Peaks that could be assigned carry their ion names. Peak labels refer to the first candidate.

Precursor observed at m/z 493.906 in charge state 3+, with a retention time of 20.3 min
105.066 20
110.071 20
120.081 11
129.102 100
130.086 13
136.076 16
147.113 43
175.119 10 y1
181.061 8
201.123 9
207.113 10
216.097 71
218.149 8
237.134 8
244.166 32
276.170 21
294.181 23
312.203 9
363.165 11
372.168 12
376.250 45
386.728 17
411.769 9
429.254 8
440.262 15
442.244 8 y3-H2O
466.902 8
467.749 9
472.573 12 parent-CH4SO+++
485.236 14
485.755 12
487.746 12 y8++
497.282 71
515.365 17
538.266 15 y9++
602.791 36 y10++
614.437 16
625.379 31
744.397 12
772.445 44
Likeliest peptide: M[+15.9949]KETPLSNCERR
Probability correct: 0.90
Monoisotopic mass: 1478.6970 Da
Explained intensity: 11%
Measured neutral mass: 1478.696 Da

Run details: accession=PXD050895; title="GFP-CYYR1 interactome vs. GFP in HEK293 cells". This sample is of Homo sapiens origin. The sample: strain: HEK293; material: cell lysate; extract: GFP-Trap affinity pull-down. The digestion used trypsin. The peptide ions were fragmented by HCD; the mass spectrometer was Q Exactive HF-X.